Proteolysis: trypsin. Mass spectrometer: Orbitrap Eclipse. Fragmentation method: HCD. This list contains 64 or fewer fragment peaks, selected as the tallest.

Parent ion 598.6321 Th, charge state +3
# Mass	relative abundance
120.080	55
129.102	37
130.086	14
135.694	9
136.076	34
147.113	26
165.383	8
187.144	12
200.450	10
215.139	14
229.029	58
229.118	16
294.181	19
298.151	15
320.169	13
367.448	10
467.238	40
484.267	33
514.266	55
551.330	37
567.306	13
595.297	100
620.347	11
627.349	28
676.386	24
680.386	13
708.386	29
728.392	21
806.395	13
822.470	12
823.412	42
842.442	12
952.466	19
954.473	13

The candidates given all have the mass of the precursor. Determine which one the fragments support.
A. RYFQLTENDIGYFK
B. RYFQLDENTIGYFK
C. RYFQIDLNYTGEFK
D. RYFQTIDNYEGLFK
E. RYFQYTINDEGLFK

B

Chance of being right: 99%
Peak labels:
595.297	b4
120.080	Imm-F
514.266	y4
823.412	b6
467.238	b3
129.102	y1-H2O
136.076	Imm-Y
708.386	b5
627.349	y5
147.113	y1
728.392	y6
294.181	y2
952.466	b7
229.118	internal LD
298.151	b4(2+)
130.086	y1-NH3
215.139	internal TI
567.306	a4
320.169	b2
806.395	b6-NH3
954.473	y8-NH3
680.386	a5
187.144	internal TI-CO
842.442	y7